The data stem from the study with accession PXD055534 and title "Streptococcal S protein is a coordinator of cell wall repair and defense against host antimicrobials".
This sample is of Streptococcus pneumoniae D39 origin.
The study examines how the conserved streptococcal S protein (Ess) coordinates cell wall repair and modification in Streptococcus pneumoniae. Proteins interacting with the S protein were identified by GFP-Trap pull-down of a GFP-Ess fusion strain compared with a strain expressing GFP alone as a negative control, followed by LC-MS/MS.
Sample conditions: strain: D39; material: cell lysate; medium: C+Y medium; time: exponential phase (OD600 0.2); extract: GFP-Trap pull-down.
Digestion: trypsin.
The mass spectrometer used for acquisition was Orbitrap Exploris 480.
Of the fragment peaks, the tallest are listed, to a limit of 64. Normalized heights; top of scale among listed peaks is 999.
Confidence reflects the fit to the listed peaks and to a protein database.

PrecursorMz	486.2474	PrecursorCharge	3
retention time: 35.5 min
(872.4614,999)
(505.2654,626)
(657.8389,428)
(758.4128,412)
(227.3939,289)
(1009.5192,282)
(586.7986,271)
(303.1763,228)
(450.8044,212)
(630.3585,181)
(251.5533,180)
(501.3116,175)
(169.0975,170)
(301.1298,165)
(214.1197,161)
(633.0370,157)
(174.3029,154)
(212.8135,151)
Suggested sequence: AAAAYHNQEVVQR
Probability: 99%
Modified residues: none
Elemental formula: C62H97N21O20
Calculated monoisotopic mass: 1455.7219 Da
Explained intensity: 75%
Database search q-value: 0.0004
Protein: CTP synthase (pyrG, Q97S93)
Position in protein: 447-459
Observed mass: 1455.720 Da
Residues whose order the peaks leave open: Q12-R13
Assignments: 872.4614: y7; 505.2654: y8++; 657.8389: y11++; 758.4128: y6; 1009.5192: y8; 586.7986: y9++; 303.1763: y2; 630.3585: y5; 501.3116: y4; 301.1298: int(YH); 214.1197: b3